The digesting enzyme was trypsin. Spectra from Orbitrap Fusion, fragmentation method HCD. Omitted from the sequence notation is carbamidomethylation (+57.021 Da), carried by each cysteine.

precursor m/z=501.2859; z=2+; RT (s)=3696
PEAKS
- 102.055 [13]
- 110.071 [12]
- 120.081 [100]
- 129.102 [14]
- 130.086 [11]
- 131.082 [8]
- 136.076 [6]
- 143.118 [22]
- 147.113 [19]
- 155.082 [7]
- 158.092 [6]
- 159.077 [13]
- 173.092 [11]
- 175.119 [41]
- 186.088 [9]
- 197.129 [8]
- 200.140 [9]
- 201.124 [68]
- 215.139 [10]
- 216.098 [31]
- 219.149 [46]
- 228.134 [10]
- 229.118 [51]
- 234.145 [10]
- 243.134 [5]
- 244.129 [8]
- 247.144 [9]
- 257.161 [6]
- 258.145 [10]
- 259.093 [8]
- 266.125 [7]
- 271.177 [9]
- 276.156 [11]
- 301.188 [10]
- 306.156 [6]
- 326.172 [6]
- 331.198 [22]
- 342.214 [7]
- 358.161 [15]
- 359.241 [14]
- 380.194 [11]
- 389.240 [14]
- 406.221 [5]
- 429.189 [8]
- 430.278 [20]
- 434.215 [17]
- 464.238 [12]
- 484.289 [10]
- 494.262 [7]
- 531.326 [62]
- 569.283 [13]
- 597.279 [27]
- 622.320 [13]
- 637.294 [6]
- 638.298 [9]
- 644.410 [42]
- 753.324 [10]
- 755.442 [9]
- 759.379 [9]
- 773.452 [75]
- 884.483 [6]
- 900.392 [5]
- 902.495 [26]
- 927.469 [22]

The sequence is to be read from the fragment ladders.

Precursor (2+) at m/z 501.2859: neutral mass 1000.557 Da.

y ladder, starting at 19.018 for water plus a proton, read from the C-terminus:
y1 175.119: +156.101 = R
y3 359.241: +184.122 = perhaps A + L/I (order unknown)
y4 430.278: +71.037 = A
y5 531.326: +101.048 = T
y6 644.410: +113.084 = L/I
y7 773.452: +129.042 = E
y8 902.495: +129.043 = E
End of the y ladder to MH+: 99.07 = V

Series: b; read from: N-terminus; start: a proton (1.007):
b2 229.118: +228.111 = perhaps D + L/I, or E + V, or M + P (order unknown)
b3 358.161: +129.043 = E

What the steps support is VEELTA{184.122}R; they leave the rest open. L is written for L/I.

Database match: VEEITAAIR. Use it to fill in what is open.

184.122: AI, 184.121 by calculation
Whole peptide: calculated 1000.555 Da, measured 1000.557.

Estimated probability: 99%
Fragment annotation:
y7 773.452
a2 201.124
y5 531.326
b2 229.118
y6 644.410
y1 175.119
y8 902.495
y4 430.278
b3 358.161
y3 359.241
Imm-E 102.055
internal TA 173.092
internal IT 215.139
y2-NH3 271.177
y7-H2O 755.442
internal TAA 244.129
internal EE 259.093
internal IT-H2O 197.129
internal TA-H2O 155.082
y3-NH3 342.214
y8-H2O 884.483
y5-H2O^2+ 257.161
y1-NH3 158.092
internal EI 243.134
Likely also present: VFSAGIPAHGAYPSK (3+, m/z 501.27): y1 147.113, y2 234.145, b2 247.144, y3 331.198, y4 494.262, y6 622.320, y7 759.379, y9 927.469